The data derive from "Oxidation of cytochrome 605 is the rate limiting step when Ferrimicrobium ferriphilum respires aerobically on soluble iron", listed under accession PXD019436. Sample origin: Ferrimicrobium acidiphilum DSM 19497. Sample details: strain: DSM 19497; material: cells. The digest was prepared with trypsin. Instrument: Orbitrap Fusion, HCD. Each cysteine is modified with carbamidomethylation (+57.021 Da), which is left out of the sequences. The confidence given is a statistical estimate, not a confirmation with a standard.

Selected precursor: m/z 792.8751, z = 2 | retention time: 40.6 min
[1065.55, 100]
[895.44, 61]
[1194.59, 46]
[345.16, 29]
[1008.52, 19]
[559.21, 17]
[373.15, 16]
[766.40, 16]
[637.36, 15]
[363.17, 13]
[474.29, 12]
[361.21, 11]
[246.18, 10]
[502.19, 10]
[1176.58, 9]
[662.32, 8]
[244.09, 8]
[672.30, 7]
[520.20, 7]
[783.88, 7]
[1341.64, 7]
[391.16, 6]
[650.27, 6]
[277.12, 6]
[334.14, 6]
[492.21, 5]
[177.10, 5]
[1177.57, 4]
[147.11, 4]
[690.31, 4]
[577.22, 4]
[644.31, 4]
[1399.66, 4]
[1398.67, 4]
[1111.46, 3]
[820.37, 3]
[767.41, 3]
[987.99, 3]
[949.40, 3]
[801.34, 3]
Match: EGGFEGIQ[Deamidated]EYLDVK
Certainty: 99%
Elemental formula: C71H105N15O26
Monoisotopic mass: 1583.7355 Da
Mass error: +0.1 ppm
Matched intensity: 87%
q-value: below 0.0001
Source protein: Succinate-semialdehyde dehydrogenase [NADP(+)] GabD (gabD2, A0A0D8FTL2)
Measured neutral mass: 1583.736 Da
Identified fragments: y1 147.11, y2 246.18, y3 361.21, y4 474.29, y5 637.36, y6 766.40, y7 895.44, y8 1008.52, y9 1065.55, y10 1194.59, y12 1398.67, b3 244.09, b4 391.16, b5 520.20, b6 577.22, b7 690.31, b10 1111.46, y10-H2O 1176.58, y10-NH3 1177.57, b4-H2O 373.15, b5-H2O 502.19, b6-H2O 559.21, b7-H2O 672.30, b8-H2O 801.34, a4 363.17, a5 492.21, a7 662.32, parent-H2O++ 783.88, internal-FE 277.12, internal-GFE 334.14